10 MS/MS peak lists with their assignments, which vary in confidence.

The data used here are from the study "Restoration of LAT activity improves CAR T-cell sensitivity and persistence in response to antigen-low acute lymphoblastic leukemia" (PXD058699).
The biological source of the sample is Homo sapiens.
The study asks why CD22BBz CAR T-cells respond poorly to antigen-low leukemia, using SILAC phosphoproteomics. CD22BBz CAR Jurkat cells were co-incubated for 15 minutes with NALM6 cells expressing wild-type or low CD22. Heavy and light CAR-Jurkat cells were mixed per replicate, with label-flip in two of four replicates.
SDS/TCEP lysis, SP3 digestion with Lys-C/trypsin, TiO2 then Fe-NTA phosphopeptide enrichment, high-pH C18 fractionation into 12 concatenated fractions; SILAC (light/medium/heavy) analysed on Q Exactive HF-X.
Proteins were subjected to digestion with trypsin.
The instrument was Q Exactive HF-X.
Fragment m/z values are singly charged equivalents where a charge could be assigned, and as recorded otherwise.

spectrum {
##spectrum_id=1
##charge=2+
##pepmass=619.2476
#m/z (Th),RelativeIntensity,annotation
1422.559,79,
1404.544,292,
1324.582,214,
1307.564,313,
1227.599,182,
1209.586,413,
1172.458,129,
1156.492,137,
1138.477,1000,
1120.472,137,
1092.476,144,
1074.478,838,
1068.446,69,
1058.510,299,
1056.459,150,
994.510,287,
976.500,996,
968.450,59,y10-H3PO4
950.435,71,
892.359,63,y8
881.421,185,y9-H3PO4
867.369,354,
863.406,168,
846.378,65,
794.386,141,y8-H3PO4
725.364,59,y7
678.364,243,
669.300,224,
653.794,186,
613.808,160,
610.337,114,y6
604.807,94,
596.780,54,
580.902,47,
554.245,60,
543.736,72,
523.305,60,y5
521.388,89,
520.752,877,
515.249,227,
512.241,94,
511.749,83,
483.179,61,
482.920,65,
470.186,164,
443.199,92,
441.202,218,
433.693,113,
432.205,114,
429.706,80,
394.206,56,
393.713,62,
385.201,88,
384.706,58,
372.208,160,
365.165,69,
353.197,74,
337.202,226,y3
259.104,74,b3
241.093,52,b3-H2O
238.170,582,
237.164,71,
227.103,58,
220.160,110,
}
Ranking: {"NGSSS(ph)DSSVGEK(+4)": 0.85}
Modified residues: phosphorylation on S5 and a SILAC label on K12
Formula: C43H69[2H]4N14O26P
Organism: Homo sapiens
Neutral mass: 1236.481 Da
Order not fixed by the main ion series: N1-S3, S8-V9, G10-K12

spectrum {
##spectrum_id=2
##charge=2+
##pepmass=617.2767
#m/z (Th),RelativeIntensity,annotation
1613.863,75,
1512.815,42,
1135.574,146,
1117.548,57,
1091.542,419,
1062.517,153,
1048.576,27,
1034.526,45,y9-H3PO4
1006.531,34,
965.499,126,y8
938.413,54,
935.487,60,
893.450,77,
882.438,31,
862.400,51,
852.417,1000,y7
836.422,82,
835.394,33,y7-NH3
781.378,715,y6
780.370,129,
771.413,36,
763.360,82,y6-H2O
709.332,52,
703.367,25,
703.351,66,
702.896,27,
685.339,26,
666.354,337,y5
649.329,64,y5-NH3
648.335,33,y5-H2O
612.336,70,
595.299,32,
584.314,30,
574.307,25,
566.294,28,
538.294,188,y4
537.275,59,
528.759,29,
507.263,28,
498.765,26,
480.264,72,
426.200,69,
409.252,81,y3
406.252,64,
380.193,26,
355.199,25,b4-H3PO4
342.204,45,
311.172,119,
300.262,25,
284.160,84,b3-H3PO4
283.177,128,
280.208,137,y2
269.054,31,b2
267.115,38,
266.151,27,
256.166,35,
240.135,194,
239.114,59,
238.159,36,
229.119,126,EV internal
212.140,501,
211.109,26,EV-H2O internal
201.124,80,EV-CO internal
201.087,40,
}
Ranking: {"TS(ph)LADQEEVR(+6)": 0.85, "T(ph)SLADQEEVR(+6)": 0.10}
The fragments leave the site open.
Modified residues: phosphorylation on S2 and a heavy SILAC label on R10
Formula: C40[13C]6H79N14O23P
Organism: Homo sapiens
Neutral mass: 1232.539 Da
Order not fixed by the main ion series: T1-S2, V9-R10

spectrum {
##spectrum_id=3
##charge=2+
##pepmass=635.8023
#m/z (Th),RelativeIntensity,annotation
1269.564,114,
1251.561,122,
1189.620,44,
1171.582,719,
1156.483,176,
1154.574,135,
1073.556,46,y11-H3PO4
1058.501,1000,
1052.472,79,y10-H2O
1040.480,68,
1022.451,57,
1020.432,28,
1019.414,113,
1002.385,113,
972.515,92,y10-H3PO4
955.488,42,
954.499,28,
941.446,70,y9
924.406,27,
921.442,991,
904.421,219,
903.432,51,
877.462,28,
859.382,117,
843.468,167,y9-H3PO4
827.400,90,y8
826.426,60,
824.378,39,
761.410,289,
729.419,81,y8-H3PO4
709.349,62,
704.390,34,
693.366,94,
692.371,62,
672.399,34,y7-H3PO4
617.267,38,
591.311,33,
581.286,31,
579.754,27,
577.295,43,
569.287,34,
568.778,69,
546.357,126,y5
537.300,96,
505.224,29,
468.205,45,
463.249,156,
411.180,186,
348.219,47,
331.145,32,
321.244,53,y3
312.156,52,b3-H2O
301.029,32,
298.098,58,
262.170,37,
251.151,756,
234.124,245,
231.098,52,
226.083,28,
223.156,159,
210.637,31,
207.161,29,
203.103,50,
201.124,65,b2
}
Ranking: {"VTENGGS(ph)PQGIK(+4)": 0.90}
Modified residues: phosphorylation on S7 and a SILAC label on K12
Formula: C49H80[2H]4N15O22P
Organism: Homo sapiens
Neutral mass: 1269.590 Da
Order not fixed by the main ion series: V1-T2, G5-S7, P8-Q9, G10-K12

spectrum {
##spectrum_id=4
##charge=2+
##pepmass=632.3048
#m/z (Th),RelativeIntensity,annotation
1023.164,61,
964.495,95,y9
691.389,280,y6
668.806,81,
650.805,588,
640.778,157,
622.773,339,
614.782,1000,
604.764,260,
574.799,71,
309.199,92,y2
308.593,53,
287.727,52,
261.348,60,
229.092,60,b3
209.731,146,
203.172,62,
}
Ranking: {"GGNASGEPGLDQR(+6)": 0.70}
Neutral mass: 1262.595 Da

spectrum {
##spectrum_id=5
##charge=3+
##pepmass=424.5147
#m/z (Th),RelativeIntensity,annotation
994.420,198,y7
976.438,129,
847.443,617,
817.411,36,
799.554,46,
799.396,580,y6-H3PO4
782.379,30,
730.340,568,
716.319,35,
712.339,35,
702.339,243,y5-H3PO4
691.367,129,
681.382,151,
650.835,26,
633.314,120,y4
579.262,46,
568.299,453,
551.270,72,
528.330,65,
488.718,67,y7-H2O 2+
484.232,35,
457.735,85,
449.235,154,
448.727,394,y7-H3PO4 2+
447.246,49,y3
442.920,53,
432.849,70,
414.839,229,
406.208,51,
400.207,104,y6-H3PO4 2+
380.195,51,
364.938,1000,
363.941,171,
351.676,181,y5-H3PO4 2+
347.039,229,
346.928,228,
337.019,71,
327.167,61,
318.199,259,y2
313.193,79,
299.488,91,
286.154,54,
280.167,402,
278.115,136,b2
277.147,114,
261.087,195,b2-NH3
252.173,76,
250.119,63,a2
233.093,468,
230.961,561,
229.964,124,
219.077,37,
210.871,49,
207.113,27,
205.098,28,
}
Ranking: {"YNPPS(ph)WEHR(+6)": 0.99}
Modified residues: phosphorylation on S5 and a heavy SILAC label on R9
Formula: C48[13C]6H73N16O18P
Organism: Homo sapiens
Neutral mass: 1270.522 Da
Order not fixed by the main ion series: Y1-N2, P3-S5, H8-R9

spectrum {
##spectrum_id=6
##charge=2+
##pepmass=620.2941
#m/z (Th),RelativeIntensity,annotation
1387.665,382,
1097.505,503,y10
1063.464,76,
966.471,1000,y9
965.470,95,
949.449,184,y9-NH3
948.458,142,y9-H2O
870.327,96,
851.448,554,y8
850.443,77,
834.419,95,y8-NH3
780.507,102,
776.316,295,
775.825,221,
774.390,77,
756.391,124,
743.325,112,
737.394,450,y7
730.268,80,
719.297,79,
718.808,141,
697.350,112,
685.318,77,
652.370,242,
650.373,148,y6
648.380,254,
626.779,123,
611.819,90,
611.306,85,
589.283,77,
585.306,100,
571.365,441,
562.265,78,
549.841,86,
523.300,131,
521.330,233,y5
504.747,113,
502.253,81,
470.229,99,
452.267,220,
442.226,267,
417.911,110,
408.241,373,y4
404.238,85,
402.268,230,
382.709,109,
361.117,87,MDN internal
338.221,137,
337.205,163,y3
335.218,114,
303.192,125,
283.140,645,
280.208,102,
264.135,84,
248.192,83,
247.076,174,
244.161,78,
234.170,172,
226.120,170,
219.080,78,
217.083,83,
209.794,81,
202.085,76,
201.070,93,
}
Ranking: {"AAMDNSEIAGEK(+4)": 0.99}
Modified residues: a SILAC label on K12
Formula: C49H78[2H]4N14O21S
Organism: Homo sapiens
Neutral mass: 1238.574 Da
Order not fixed by the main ion series: G10-K12

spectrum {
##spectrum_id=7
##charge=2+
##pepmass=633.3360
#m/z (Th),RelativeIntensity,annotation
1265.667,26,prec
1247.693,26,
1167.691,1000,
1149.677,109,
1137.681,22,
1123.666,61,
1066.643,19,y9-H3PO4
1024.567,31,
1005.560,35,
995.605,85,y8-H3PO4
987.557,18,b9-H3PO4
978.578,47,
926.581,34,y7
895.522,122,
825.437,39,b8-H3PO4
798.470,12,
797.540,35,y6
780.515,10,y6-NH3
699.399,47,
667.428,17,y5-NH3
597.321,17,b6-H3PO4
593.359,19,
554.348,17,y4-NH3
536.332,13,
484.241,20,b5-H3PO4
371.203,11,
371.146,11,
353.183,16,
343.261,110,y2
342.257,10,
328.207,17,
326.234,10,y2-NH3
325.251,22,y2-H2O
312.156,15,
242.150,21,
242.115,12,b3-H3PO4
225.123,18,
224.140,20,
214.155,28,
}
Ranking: {"TAS(ph)ELLLDR(+6)R(+6)": 0.90, "T(ph)ASELLLDR(+6)R(+6)": 0.10}
The fragments leave the site open.
Modified residues: phosphorylation on S3, a heavy SILAC label on R9 and a heavy SILAC label on R10
Formula: C37[13C]12H89N16O20P
Organism: Homo sapiens
Neutral mass: 1264.657 Da
Order not fixed by the main ion series: T1-S3, L5-D8

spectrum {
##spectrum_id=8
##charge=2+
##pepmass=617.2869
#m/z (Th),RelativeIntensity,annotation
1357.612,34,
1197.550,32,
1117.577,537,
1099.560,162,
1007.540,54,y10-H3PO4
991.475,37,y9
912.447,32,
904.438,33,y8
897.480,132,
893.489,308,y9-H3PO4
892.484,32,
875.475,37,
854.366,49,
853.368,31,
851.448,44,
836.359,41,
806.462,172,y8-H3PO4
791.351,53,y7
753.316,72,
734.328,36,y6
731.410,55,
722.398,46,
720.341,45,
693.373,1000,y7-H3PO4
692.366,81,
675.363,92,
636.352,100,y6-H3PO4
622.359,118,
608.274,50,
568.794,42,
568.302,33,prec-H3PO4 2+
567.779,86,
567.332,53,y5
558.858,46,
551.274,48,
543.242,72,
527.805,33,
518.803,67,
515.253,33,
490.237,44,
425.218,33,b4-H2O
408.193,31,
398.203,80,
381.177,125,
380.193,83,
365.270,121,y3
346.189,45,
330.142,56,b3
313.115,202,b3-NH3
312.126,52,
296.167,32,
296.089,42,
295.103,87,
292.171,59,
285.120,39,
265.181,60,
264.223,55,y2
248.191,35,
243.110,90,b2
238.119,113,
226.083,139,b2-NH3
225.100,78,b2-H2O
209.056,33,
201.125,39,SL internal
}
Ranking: {"QNSLGS(ph)SDTLK(+4)": 0.95}
Modified residues: phosphorylation on S6 and a SILAC label on K11
Formula: C46H77[2H]4N14O23P
Organism: Homo sapiens
Neutral mass: 1232.559 Da
Order not fixed by the main ion series: Q1-N2, S7-D8, L10-K11

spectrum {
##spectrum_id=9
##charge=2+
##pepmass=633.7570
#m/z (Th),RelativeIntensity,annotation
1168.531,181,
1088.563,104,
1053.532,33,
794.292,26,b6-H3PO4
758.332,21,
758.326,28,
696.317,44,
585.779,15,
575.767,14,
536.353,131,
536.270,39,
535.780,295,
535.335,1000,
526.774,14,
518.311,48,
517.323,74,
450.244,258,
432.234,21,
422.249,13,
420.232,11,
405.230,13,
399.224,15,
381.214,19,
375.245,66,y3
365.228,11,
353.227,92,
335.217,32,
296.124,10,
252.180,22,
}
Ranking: {"R(+6)S(ph)EEHS(ph)PPR(+6)": 0.45}
Neutral mass: 1265.499 Da

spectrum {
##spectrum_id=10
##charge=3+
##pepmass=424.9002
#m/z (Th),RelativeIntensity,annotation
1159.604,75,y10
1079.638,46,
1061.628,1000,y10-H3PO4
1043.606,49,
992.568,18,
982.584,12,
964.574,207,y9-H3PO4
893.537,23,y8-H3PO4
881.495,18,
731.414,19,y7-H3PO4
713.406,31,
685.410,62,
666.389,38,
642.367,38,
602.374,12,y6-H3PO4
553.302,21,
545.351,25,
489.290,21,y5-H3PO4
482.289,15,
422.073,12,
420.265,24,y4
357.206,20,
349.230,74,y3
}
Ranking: {"LPAR(+6)ELS(ph)APAR(+6)": 0.99}
Modified residues: a heavy SILAC label on R4, phosphorylation on S7 and a heavy SILAC label on R11
Formula: C39[13C]12H90N17O18P
Organism: Homo sapiens
Neutral mass: 1271.679 Da
Order not fixed by the main ion series: P2-S7, P9-R11